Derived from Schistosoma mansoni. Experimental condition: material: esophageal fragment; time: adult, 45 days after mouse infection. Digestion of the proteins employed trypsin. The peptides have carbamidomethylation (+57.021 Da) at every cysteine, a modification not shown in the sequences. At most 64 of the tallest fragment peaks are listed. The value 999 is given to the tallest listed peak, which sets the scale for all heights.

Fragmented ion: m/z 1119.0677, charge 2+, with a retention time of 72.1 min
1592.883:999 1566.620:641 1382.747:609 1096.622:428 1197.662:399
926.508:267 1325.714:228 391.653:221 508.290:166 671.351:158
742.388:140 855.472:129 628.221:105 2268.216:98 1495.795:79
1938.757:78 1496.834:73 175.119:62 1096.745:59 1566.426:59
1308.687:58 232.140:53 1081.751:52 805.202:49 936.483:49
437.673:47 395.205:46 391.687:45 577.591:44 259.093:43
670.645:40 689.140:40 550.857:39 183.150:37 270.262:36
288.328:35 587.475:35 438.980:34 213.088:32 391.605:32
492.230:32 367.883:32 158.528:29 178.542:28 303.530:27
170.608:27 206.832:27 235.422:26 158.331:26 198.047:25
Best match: SAEENNPIGQTGLALAYLYGR
Confidence: confident, 99%
Elemental formula: C98H153N27O33
Calculated monoisotopic mass: 2236.1124 Da
Precursor error: +3.8 ppm
Share of listed intensity explained: 64%
Cleavages seen: 13 of 20
Neutral mass: 2236.121 Da
Peaks accounted for: y1 (175.12) | y2 (232.14) | int EE (259.09) | y3 (395.21) | y4 (508.29) | b6-NH3 (628.22) | y5 (671.35) | y6 (742.39) | y7 (855.47) | y8 (926.51) | y10 (1096.62) | y11 (1197.66) | y12-NH3 (1308.69) | y12 (1325.71) | y13 (1382.75) | y15 (1592.88)